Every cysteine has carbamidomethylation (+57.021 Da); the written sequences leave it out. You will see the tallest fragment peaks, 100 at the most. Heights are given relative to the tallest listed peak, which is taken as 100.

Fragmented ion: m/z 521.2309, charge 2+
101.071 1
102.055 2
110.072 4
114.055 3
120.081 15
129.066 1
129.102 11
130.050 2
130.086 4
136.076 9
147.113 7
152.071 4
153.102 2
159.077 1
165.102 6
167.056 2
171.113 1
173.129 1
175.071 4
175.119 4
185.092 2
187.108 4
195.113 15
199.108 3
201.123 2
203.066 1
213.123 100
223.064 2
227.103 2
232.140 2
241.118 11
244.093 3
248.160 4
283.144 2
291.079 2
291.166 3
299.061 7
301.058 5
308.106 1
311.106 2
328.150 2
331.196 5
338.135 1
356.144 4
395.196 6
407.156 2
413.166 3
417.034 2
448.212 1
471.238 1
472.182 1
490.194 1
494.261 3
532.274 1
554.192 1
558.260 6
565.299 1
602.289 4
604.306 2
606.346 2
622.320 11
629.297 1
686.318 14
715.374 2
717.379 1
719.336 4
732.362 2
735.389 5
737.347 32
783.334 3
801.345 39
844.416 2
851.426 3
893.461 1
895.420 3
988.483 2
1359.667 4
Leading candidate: [+26.0157]-DVDGAYM[+15.9949]TK
Posterior probability: 0.80
Could also be: other (0.20)
Observed mass: 1040.447 Da
Ion assignments: internal GA-CO = 101.07, a1 = 114.06, internal GA = 129.07, y1-H2O = 129.10, y1-NH3 = 130.09, imm(Y) = 136.08, y1 = 147.11, a2 = 213.12, b2 = 241.12, internal DGA = 244.09, y2 = 248.16, internal YM[+15.9949] = 311.11, a3 = 328.15, y3-CH4SO = 331.20, b3-H2O = 338.14, b3 = 356.14, y3 = 395.20, internal DGAY = 407.16, b4 = 413.17, y4-CH4SO = 494.26, y4 = 558.26, y5-CH4SO = 565.30, y6-CH4SO = 622.32, y5 = 629.30, y6 = 686.32, y7-CH4SO = 737.35, y7-H2O = 783.33, y7 = 801.35

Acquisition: Species: Homo sapiens. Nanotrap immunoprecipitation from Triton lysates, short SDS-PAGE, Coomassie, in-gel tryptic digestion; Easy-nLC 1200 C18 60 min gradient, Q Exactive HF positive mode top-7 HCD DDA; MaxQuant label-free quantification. Experimental condition: strain: HEK293; material: cell lysate pull-down (bound fraction); extract: nanotrap immunoprecipitation. Digestion enzyme: trypsin. Acquisition instrument: Q Exactive HF. These are deconvoluted peaks, so an ion of higher charge, the precursor included, can appear at its 1+ m/z.